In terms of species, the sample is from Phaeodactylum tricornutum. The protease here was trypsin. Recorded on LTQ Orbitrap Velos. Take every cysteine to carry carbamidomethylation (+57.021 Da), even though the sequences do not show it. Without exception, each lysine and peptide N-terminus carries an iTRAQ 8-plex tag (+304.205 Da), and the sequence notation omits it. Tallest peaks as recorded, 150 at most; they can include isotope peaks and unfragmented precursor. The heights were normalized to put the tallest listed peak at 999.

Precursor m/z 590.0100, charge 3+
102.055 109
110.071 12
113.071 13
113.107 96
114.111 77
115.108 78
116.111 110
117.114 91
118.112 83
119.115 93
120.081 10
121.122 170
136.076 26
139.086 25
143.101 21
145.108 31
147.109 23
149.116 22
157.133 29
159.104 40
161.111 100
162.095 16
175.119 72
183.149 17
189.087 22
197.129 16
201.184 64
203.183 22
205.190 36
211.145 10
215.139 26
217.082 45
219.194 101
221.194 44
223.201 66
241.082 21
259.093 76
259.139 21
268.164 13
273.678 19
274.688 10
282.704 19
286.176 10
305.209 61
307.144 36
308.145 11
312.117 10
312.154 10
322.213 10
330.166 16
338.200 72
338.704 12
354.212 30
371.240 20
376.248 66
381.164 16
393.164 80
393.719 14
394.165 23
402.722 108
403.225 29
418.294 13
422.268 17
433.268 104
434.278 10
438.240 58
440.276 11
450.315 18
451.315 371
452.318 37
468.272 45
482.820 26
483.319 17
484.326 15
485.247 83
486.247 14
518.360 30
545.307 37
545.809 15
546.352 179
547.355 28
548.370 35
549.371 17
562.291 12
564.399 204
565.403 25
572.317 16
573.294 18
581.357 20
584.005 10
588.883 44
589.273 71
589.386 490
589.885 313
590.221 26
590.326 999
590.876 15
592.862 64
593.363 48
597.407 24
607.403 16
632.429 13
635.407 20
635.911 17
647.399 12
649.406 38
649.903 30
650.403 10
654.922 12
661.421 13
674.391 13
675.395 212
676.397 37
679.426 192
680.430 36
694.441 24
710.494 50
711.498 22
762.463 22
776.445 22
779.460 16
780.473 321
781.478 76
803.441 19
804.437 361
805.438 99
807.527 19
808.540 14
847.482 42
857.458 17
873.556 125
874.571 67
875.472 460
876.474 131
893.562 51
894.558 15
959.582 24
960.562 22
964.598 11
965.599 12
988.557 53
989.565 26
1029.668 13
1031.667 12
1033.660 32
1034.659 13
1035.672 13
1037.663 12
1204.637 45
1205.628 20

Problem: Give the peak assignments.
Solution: y1 +K (451.315), y2 +L (564.399), y2^2+ (282.704), y3 +D (679.426), y4 +T (780.473), y5 +I (893.562), y6 +A (964.598), b1 +A (376.248), b2 +G (433.268), b3 +I (546.352), b4 +E (675.395), b5 +E (804.437), b6 +A (875.472), b7 +I (988.557), b9 +TD (1204.637), y3-H2O (661.421), y4-H2O (762.463), b6-H2O (857.458), a3 (518.360), a4 (647.399), a5 (776.445), a6 (847.482), a7 (960.562), precursor-H2O^3+ (584.005), int TD-CO (189.087), int IT-H2O (197.129), int IT (215.139), int TD (217.082), int EE-H2O (241.082), int EE (259.093), int AIT-H2O (268.164), int AIT (286.176), int ITD-H2O (312.154), int ITD (330.166), imm. E (102.055), tag ion (305.209), reporter ion (113.107), reporter ion (114.111), reporter ion (115.108), reporter ion (116.111), reporter ion (117.114), reporter ion (118.112), reporter ion (119.115), reporter ion (121.122), y1 13C (452.318), b3 13C (547.355), y2 13C (565.403), b4 13C (676.397), y3 13C (680.430), y4 13C (781.478), b5 13C (805.438), b6 13C (876.474), y5 13C (894.558), y6 13C (965.599), b7 13C (989.565)

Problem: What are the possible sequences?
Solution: AGIEEAITDLK 99%

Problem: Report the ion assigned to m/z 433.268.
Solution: The peak at m/z 433.268 comes from b2, that is, the first 2 residues (AG), charge 1+.

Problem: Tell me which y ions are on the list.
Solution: y1, y2, y3, y4, y5 and y6.